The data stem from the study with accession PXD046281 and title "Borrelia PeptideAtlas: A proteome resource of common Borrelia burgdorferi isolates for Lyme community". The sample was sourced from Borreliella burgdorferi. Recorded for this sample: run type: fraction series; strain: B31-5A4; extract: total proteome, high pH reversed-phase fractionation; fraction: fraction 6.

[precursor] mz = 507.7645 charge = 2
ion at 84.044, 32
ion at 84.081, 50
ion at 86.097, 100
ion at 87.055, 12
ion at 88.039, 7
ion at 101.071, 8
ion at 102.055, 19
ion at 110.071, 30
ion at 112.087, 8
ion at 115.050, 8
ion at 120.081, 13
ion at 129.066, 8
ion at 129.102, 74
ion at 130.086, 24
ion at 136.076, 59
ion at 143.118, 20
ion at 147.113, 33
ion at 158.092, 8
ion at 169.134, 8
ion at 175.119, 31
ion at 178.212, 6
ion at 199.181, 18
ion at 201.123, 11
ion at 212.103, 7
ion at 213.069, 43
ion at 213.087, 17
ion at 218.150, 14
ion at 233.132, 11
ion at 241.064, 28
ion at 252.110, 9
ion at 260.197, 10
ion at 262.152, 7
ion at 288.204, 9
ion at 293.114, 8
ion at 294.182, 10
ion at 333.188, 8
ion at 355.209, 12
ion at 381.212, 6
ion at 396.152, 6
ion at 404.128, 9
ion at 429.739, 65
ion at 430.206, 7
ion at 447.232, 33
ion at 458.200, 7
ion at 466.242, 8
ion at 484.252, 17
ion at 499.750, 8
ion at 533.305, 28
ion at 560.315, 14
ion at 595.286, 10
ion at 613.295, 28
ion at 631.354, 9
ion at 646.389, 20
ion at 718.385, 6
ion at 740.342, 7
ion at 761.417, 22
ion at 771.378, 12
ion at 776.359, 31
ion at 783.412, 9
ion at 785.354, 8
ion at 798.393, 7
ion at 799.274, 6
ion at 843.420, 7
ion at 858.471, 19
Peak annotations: 175.12 (y1) | 533.31 (y4) | 646.39 (y5) | 761.42 (y6) | 381.21 (y6 2+) | 858.47 (y7) | 429.74 (y7 2+) | 158.09 (y1-NH3) | 129.07 (a1) | 84.04 (imm E-H2O) | 84.08 (imm K-NH3) | 86.10 (imm L/I) | 87.06 (imm N) | 88.04 (imm D) | 102.06 (imm E) | 112.09 (imm R-NH3)
Best candidate: [Acetyl]-NPDITKER, 99%
PTMs: acetylation on the N-terminus
Chemical formula: C42H71N13O16
Monoisotopic mass: 1013.5142 Da
Mass error: +0.3 ppm
Measured neutral mass: 1013.514 Da
Stretches of unproven order: T5-E7